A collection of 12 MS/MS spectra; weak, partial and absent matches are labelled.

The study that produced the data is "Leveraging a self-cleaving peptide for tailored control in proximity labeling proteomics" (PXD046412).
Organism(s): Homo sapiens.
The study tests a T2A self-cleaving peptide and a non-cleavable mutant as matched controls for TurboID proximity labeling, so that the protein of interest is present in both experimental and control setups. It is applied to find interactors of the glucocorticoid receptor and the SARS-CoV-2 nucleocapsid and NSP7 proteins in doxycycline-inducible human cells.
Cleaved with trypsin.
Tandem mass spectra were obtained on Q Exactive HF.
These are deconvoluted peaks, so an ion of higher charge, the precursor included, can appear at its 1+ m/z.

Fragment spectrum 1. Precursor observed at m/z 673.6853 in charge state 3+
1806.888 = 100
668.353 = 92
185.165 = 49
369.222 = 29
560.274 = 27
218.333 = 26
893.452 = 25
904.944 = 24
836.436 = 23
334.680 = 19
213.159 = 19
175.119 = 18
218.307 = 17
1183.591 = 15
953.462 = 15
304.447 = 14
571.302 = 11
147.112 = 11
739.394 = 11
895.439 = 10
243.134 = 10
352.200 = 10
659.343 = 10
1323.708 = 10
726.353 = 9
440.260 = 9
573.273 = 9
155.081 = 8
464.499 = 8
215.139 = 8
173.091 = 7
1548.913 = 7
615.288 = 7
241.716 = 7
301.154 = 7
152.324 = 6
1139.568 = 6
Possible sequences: {"IVAERPGTNSTGPAPMAPPR": "90%"}
Share of listed intensity explained: 65%
Explained peaks: 175.119 is y1 +R | 369.222 is y3 +PP | 440.260 is y4 +A | 571.302 is y5 +M | 668.353 is y6 +P | 334.680 is y6(2+) | 739.394 is y7 +A | 836.436 is y8 +P | 893.452 is y9 +G | 1806.888 is y18 | 213.159 is b2 +IV | 1183.591 is b12 | 352.200 is y3-NH3 | 895.439 is y18-NH3(2+) | 185.165 is a2 | 155.081 is internal PG

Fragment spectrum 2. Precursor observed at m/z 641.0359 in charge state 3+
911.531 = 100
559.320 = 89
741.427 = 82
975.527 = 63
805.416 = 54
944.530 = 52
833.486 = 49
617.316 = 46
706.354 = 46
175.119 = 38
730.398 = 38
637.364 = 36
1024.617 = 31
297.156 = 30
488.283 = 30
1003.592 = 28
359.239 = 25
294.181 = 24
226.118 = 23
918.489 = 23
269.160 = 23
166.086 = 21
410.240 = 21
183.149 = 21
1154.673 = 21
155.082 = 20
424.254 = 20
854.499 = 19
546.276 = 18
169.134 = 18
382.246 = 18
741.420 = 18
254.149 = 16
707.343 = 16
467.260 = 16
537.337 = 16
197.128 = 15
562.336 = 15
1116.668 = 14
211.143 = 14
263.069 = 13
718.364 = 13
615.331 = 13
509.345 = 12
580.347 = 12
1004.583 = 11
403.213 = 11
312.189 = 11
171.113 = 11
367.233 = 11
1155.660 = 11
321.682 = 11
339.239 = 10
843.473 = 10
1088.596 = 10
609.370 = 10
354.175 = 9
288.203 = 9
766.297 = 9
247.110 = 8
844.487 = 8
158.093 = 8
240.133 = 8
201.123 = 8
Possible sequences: {"LTYTM[+15.9949]ILNLLRVDALR": "60%"}
Explained peaks: 175.119 is y1 +R | 288.203 is y2 +L | 359.239 is y3 +A | 158.093 is y1-NH3 | 197.128 is b2-H2O

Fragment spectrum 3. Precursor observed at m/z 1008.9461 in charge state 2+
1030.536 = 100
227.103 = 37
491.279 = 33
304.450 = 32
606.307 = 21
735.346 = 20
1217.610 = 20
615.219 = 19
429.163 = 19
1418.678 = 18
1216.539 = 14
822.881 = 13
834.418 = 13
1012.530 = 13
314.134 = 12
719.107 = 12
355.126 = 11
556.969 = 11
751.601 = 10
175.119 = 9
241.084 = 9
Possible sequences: {"EENPESDGEPVVEDGTSVK": "90%"}
Share of listed intensity explained: 72%
Explained peaks: 491.279 is y5 | 606.307 is y6 +D | 735.346 is y7 +E | 834.418 is y8 +V | 1030.536 is y10 +PV | 822.881 is y16(2+) | 1012.530 is y10-H2O | 241.084 is b2-H2O | 355.126 is b3-H2O | 227.103 is internal PE | 314.134 is internal PES | 429.163 is internal PESD | 615.219 is internal PESDGE

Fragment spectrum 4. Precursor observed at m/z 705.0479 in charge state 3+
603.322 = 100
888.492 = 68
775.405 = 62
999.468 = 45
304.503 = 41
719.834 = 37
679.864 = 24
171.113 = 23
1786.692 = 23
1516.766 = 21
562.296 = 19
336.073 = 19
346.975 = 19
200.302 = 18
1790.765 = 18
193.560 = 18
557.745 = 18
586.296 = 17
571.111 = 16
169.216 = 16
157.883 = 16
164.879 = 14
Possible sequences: {"LSIQDNNVDLILATPPFSR": "60%"}
Explained peaks: 603.322 is y5 | 775.405 is y7 +AT | 888.492 is y8 +L | 999.468 is b9 | 586.296 is y5-NH3

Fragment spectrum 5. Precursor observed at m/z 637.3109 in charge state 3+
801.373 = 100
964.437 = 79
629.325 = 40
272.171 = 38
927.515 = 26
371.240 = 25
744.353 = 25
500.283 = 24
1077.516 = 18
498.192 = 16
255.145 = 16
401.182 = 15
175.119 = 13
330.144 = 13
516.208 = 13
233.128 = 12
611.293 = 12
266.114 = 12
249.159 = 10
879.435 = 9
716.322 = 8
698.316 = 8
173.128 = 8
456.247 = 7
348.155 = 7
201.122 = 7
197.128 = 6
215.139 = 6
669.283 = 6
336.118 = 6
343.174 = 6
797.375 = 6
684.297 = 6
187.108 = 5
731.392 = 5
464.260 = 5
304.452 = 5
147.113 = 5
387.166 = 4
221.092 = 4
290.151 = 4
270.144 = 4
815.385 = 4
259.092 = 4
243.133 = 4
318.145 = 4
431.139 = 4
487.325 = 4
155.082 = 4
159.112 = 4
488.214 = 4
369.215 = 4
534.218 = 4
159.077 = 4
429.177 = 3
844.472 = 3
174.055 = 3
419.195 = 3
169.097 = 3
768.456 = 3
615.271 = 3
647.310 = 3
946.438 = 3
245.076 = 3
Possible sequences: {"EGPYSISVLYGDEEVPR": "99%"}
Share of listed intensity explained: 71%
Explained peaks: 175.119 is y1 +R | 272.171 is y2 +P | 371.240 is y3 +V | 500.283 is y4 +E | 629.325 is y5 +E | 744.353 is y6 +D | 801.373 is y7 +G | 964.437 is y8 +Y | 1077.516 is y9 +L | 534.218 is b5 | 647.310 is b6 +I | 255.145 is y2-NH3 | 266.114 is b3-H2O | 429.177 is b4-H2O | 516.208 is b5-H2O | 716.322 is b7-H2O | 815.385 is b8-H2O | 159.077 is a2 | 155.082 is internal GP | 159.112 is internal SV-CO | 169.097 is internal SV-H2O | 173.128 is internal SI-CO | 187.108 is internal SV | 197.128 is internal VP | 201.122 is internal SI | 221.092 is internal YG | 245.076 is internal DE | 259.092 is internal EE | 318.145 is internal GPY | 330.144 is internal PYS-H2O | 336.118 is internal YGD | 348.155 is internal PYS | 431.139 is internal GDEE

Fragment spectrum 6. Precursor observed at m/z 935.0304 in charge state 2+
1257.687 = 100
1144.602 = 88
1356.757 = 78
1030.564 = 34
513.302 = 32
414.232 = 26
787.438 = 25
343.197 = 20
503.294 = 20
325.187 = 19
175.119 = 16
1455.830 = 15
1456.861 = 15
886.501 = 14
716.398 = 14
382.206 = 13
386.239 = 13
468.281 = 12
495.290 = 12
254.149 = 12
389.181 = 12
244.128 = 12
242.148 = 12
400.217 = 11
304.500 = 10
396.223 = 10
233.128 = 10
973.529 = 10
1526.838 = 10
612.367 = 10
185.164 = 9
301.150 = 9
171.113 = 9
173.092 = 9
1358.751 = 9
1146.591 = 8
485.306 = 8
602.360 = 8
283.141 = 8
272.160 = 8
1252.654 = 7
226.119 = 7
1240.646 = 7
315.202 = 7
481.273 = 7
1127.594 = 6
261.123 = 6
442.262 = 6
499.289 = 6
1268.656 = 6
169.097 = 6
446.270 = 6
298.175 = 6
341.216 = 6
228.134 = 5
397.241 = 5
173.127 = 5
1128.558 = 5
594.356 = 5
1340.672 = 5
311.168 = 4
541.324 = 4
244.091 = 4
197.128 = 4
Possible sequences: {"GITAAVVINGSVANVGGTLR": "99%"}
Share of listed intensity explained: 76%
Explained peaks: 175.119 is y1 +R | 446.270 is y4 +GTL | 503.294 is y5 +G | 602.360 is y6 +V | 716.398 is y7 +N | 787.438 is y8 +A | 886.501 is y9 +V | 973.529 is y10 +S | 1030.564 is y11 +G | 1144.602 is y12 +N | 1257.687 is y13 +I | 1356.757 is y14 +V | 1455.830 is y15 +V | 1526.838 is y16 +A | 171.113 is b2 +GI | 272.160 is b3 +T | 343.197 is b4 +A | 414.232 is b5 +A | 513.302 is b6 +V | 612.367 is b7 +V | 1240.646 is y13-NH3 | 254.149 is b3-H2O | 325.187 is b4-H2O | 396.223 is b5-H2O | 495.290 is b6-H2O | 594.356 is b7-H2O | 315.202 is a4 | 386.239 is a5 | 485.306 is a6 | 173.092 is internal TA | 226.119 is internal TAA-H2O | 228.134 is internal IN | 242.148 is internal AAV | 244.128 is internal TAA | 341.216 is internal AAVV

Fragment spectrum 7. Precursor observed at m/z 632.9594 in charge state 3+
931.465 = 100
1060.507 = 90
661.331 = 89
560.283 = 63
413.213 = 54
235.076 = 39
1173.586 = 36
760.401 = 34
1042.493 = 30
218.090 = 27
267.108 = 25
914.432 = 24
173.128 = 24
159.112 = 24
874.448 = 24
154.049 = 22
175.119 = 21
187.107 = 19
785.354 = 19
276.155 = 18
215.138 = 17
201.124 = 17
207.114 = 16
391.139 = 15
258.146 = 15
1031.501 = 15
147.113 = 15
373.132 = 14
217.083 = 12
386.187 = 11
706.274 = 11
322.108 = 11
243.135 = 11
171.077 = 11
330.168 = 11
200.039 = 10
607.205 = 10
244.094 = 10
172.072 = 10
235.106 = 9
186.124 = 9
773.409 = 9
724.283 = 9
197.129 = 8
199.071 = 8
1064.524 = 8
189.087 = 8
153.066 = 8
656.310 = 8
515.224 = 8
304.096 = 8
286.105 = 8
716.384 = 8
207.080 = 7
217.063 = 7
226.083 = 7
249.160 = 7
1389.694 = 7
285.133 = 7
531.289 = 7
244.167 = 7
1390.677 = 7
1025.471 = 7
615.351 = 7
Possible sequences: {"VSM[+15.9949]SSSEIEGNVTFHEK": "99%"}
Share of listed intensity explained: 74%
Explained peaks: 147.113 is y1 +K | 276.155 is y2 +E | 413.213 is y3 +H | 207.114 is y3(2+) | 560.283 is y4 +F | 661.331 is y5 +T | 760.401 is y6 +V | 874.448 is y7 +N | 931.465 is y8 +G | 1060.507 is y9 +E | 1173.586 is y10 +I | 187.107 is b2 +VS | 724.283 is b7 | 258.146 is y2-H2O | 914.432 is y8-NH3 | 1042.493 is y9-H2O | 706.274 is b7-H2O | 159.112 is a2 | 172.072 is internal GN | 173.128 is internal VT-CO | 189.087 is internal SE-CO | 199.071 is internal SE-H2O | 201.124 is internal VT | 207.080 is internal SM[+15.9949]-CO | 215.138 is internal EI-CO | 217.063 is internal SM[+15.9949]-H2O | 217.083 is internal SE | 235.076 is internal SM[+15.9949] | 243.135 is internal EI | 267.108 is internal HE | 285.133 is internal FH | 304.096 is internal SM[+15.9949]S-H2O | 322.108 is internal SM[+15.9949]S | 330.168 is internal SEI | 515.224 is internal TFHE

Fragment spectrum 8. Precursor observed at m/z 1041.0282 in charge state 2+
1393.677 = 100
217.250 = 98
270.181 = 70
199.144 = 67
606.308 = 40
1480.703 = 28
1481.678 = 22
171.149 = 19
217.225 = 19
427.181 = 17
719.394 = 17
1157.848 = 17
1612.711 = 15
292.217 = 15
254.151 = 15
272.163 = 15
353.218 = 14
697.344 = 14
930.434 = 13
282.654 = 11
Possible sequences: {"VVALSMSPVDDTFISGSLDK": "90%"}
Share of listed intensity explained: 59%
Explained peaks: 606.308 is y6 | 719.394 is y7 +I | 1393.677 is y13 | 697.344 is y13(2+) | 1480.703 is y14 +S | 199.144 is b2 +VV | 270.181 is b3 +A | 171.149 is a2 | 427.181 is internal PVDD

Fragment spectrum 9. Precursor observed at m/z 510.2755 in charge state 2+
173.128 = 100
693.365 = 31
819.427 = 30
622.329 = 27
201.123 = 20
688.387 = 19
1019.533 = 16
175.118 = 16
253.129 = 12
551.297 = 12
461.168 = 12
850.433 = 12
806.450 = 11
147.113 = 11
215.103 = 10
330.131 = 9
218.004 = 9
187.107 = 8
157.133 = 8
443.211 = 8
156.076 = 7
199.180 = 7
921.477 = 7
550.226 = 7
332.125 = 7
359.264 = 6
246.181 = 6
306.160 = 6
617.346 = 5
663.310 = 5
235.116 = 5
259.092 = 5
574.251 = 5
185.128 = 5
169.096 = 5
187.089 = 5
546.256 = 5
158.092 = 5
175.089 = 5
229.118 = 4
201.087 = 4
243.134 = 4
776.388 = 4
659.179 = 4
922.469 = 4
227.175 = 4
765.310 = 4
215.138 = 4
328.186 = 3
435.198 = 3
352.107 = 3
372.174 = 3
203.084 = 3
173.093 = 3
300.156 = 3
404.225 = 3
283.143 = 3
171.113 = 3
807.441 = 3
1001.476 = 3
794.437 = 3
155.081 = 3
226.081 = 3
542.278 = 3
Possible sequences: {"SIMAEELVK": "99%"}
Share of listed intensity explained: 41%
Explained peaks: 147.113 is y1 +K | 246.181 is y2 +V | 359.264 is y3 +L | 617.346 is y5 +EE | 688.387 is y6 +A | 819.427 is y7 +M | 201.123 is b2 +SI | 173.128 is a2 | 330.131 is internal AEE | 332.125 is internal MAE | 372.174 is internal EEL | 443.211 is internal AEEL | 461.168 is internal MAEE

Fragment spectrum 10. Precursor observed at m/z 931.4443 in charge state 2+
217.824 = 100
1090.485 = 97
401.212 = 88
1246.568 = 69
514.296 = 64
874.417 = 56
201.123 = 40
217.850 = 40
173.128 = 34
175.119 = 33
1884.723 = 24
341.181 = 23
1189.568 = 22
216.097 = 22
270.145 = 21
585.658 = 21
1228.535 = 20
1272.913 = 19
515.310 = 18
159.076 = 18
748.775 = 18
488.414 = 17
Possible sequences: {"SLSAEQGVTDGTSDIPER": "90%"}
Share of listed intensity explained: 66%
Explained peaks: 175.119 is y1 +R | 401.212 is y3 +PE | 514.296 is y4 +I | 874.417 is y8 | 1090.485 is y10 +TD | 1189.568 is y11 +V | 1246.568 is y12 +G | 201.123 is b2 +SL | 270.145 is b3-H2O | 341.181 is b4-H2O | 173.128 is a2 | 159.076 is internal SA

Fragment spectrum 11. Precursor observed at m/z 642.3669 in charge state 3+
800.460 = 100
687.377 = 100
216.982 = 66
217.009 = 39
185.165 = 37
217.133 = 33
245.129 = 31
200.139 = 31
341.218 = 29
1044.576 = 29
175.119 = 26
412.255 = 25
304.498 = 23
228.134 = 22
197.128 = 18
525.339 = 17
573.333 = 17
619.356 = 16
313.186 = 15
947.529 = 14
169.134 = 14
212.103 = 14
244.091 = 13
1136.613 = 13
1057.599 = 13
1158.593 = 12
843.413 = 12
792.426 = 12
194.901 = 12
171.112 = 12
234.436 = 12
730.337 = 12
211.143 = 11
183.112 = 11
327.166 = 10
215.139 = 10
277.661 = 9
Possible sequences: {"AKGNLSLLEQAIALQAER": "60%"}
Explained peaks: 175.119 is y1 +R | 687.377 is y6 | 800.460 is y7 +I | 200.139 is b2 +AK | 183.112 is b2-NH3 | 313.186 is internal QAI

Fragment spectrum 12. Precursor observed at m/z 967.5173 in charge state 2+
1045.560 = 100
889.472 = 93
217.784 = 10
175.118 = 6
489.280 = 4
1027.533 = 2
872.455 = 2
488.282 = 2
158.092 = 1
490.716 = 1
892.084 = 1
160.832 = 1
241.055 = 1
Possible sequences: {"VLM[+15.9949]KEM[+15.9949]APLGATRESLR": "60%"}
Explained peaks: 175.118 is y1 +R | 889.472 is y8 | 488.282 is b4 | 1045.560 is b9 | 158.092 is y1-NH3 | 872.455 is y8-NH3 | 1027.533 is b9-H2O